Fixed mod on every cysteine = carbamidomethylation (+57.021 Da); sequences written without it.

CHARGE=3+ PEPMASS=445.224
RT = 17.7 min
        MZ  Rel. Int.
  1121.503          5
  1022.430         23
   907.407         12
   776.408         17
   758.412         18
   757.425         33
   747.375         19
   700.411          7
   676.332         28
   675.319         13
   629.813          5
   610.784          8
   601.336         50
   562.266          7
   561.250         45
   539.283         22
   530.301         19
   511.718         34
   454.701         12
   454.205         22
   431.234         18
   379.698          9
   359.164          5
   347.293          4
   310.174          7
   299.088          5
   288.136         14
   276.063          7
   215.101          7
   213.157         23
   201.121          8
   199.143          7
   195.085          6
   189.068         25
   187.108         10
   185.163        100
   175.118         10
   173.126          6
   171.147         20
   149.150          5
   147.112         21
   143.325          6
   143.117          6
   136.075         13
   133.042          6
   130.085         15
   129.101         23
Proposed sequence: IVVDCAHGATYK (confidence 0.99)
PTMs: only the fixed ones; Monoisotopic mass: 1332.6496 Da; Matched intensity: 62%; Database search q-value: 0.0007; Measured neutral mass: 1332.650 Da; Stretches of unproven order: G8-T10
Peaks accounted for: 185.163 (a2), 561.250 (y10^2+), 511.718 (y9^2+), 676.332 (y6), 129.101 (y1-18), 213.157 (b2), 1022.430 (y9), 454.205 (y8^2+), 539.283 (y5), 147.112 (y1), 171.147 (internal-VV-28), 747.375 (y7), 130.085 (y1-17), 136.075 (imm(Y)), 907.407 (y8), 187.108 (internal-VD-28), 610.784 (y11^2+), 199.143 (internal-VV), 276.063 (internal-DC), 310.174 (y2), 215.101 (internal-VD), 195.085 (internal-HG), 133.042 (imm(C(cam))), 1121.503 (y10)

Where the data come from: The proteins had been digested by trypsin. Recorded with HCD fragmentation (instrument: Orbitrap Exploris 480).